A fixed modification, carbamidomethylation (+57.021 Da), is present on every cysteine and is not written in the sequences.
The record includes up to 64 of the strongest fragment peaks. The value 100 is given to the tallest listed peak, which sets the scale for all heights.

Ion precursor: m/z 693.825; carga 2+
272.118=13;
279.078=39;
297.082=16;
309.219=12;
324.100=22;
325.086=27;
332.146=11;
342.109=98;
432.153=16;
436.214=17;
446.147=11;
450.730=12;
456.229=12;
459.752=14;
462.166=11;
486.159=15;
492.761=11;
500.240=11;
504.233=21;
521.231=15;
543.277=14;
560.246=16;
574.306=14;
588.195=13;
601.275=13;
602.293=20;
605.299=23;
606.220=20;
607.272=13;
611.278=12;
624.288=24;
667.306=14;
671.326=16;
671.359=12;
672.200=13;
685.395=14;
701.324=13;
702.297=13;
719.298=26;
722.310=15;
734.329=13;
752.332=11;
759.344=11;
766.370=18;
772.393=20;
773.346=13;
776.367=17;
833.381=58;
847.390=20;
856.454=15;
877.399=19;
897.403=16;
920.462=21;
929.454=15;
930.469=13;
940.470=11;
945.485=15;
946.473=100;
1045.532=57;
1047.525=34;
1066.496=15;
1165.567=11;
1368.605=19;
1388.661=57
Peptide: VKCDVSSGLVCY (prob. 0.70); else another sequence or form (prob. 0.30)
Measured neutral mass: 1385.635 Da
Peaks accounted for:
272.118=13 <?>;
279.078=39 <?>;
297.082=16 <?>;
309.219=12 <?>;
324.100=22 <y(2)-H2O>;
325.086=27 <?>;
332.146=11 <?>;
342.109=98 <y(2)>;
432.153=16 <?>;
436.214=17 <?>;
446.147=11 <?>;
450.730=12 <?>;
456.229=12 <?>;
459.752=14 <?>;
462.166=11 <internal-CDVS>;
486.159=15 <?>;
492.761=11 <?>;
500.240=11 <?>;
504.233=21 <?>;
521.231=15 <?>;
543.277=14 <?>;
560.246=16 <?>;
574.306=14 <?>;
588.195=13 <?>;
601.275=13 <?>;
602.293=20 <b(5)>;
605.299=23 <?>;
606.220=20 <?>;
607.272=13 <?>;
611.278=12 <y(5)>;
624.288=24 <?>;
667.306=14 <?>;
671.326=16 <b(6)-H2O>;
671.359=12 <?>;
672.200=13 <?>;
685.395=14 <?>;
701.324=13 <?>;
702.297=13 <?>;
719.298=26 <?>;
722.310=15 <?>;
734.329=13 <?>;
752.332=11 <?>;
759.344=11 <b(7)-NH3>;
766.370=18 <?>;
772.393=20 <?>;
773.346=13 <?>;
776.367=17 <b(7)>;
833.381=58 <b(8)>;
847.390=20 <?>;
856.454=15 <?>;
877.399=19 <?>;
897.403=16 <?>;
920.462=21 <?>;
929.454=15 <b(9)-NH3>;
930.469=13 <?>;
940.470=11 <?>;
945.485=15 <?>;
946.473=100 <b(9)>;
1045.532=57 <b(10)>;
1047.525=34 <?>;
1066.496=15 <?>;
1165.567=11 <?>;
1368.605=19 <?>;
1388.661=57 <?>

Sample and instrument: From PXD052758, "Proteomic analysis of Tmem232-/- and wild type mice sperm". Source species: Mus musculus. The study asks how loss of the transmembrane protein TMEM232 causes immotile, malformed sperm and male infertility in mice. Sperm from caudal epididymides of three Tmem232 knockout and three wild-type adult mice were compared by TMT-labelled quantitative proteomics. Protease: trypsin. These spectra were measured on timsTOF Pro. Note that fragments of known charge are reported as if singly charged.